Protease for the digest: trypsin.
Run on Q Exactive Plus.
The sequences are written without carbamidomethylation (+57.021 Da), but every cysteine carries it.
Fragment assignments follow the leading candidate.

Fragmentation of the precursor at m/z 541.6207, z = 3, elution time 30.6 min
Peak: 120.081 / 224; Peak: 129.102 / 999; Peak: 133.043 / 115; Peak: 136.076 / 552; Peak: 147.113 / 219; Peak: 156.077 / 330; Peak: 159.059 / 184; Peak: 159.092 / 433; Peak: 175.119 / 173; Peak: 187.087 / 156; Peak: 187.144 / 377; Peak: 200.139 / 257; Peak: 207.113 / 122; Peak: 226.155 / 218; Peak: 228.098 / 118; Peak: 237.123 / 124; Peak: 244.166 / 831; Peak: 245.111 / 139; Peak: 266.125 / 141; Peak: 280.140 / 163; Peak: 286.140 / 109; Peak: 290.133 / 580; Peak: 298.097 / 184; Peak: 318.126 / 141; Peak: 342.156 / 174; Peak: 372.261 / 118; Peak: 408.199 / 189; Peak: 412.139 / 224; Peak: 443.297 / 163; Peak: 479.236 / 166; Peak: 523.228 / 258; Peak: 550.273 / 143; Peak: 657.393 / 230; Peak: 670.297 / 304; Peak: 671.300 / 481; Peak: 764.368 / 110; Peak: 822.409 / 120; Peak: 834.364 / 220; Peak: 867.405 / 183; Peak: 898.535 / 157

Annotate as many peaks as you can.
129.102 → y1-H2O
147.113 → y1
159.092 → imm(W)
226.155 → y2-H2O
244.166 → y2
280.140 → int AAH
286.140 → int AVD
290.133 → a2
318.126 → b2
372.261 → y3
408.199 → int AAHQ
443.297 → y4
657.393 → y6
898.535 → y9

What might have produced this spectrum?
MWAAHQAAVDVAKPK [99%]

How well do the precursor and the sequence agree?
Using the theoretical m/z of 541.6206, one obtains an error of +0.2 ppm.

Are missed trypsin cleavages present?
It has none.